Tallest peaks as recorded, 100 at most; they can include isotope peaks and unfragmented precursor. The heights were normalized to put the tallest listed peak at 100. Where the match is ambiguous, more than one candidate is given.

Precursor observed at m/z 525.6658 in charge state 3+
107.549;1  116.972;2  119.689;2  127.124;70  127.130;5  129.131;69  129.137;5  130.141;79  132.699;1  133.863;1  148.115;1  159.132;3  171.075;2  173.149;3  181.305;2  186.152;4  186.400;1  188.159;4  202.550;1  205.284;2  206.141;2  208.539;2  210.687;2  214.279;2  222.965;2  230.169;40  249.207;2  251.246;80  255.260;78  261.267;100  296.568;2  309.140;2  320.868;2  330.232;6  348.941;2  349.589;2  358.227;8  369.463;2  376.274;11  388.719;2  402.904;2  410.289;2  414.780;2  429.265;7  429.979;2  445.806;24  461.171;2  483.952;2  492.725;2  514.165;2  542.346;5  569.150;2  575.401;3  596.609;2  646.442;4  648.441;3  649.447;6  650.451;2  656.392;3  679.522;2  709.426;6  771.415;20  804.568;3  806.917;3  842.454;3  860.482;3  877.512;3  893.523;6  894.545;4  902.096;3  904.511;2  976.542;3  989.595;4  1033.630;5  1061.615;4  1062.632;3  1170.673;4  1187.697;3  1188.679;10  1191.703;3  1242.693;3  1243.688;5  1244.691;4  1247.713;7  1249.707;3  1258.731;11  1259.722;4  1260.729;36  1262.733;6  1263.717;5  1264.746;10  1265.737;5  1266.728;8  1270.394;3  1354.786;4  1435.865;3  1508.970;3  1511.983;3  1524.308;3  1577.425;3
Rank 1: [+229.1629]-QALNDAK[+229.1629]K[+229.1629]
Estimated confidence: 90%
Mods: a TMT 6/10/11-plex tag on the N-terminus, a TMT 6/10/11-plex tag on K7 and a TMT 6/10/11-plex tag on K8
Precursor mass error: -0.3 ppm
Residues the ladder does not order: none
Fragment matches:
mz,ion
127.124,reporter
127.130,reporter
129.131,reporter
129.137,reporter
130.141,reporter
230.169,whole tag
330.232,a1
358.227,b1
376.274,y1
429.265,b2
542.346,b3
656.392,b4
771.415,b5
804.568,y3
842.454,b6
1033.630,y5

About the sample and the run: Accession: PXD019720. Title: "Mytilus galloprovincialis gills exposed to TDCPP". Sample: Mytilus galloprovincialis. Recorded for this sample: run type: fraction series; material: gills; mixed conditions: control, solvent control (acetone) and TDCPP 10 µg/L at 7 and 28 days; extract: high pH reversed-phase peptide fraction; fraction: fraction 6. Digestion of the proteins employed trypsin. Spectrometer: LTQ Orbitrap Elite.